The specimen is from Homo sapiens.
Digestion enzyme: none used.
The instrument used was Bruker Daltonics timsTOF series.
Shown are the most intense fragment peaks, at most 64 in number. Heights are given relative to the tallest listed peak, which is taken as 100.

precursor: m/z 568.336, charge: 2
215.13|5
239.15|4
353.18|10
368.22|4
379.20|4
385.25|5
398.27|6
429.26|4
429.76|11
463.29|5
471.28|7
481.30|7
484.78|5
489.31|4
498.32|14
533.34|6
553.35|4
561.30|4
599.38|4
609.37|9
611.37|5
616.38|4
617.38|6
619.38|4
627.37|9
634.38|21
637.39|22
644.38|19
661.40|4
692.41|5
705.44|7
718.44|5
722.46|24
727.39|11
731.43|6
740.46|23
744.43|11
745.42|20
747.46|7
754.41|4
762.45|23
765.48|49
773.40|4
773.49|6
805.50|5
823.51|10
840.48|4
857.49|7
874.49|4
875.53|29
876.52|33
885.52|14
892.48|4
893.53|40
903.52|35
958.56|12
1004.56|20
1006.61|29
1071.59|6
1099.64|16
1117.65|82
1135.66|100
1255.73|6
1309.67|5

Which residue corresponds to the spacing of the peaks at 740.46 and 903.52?
Delta = 163.06; match: tyrosine (Y) (residue mass 163.06).

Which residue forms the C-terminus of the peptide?
Leucine or isoleucine, i.e. L/I.

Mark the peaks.
637.39 is y5; 765.48 is y6; 893.53 is y7; 1006.61 is y8; 627.37 is b5; 740.46 is b6; 903.52 is b7; 1004.56 is b8; 619.38 is y5-H2O; 747.46 is y6-H2O; 875.53 is y7-H2O; 876.52 is y7-NH3; 353.18 is b3-H2O; 609.37 is b5-H2O; 722.46 is b6-H2O; 885.52 is b7-H2O; 599.38 is a5; 1135.66 is p; 385.25 is internal QKK; 533.34 is internal KKLY

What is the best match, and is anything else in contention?
EIQKKLYTL, 99%

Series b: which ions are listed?
b5, b6, b7 and b8.

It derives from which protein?
Rho-associated protein kinase 2 (ROCK2, O75116), residues 444 to 452.

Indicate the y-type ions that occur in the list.
y5, y6, y7 and y8.

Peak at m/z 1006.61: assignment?
Peak m/z 1006.61 -> y8: the last 8 residues (IQKKLYTL), charge 1+.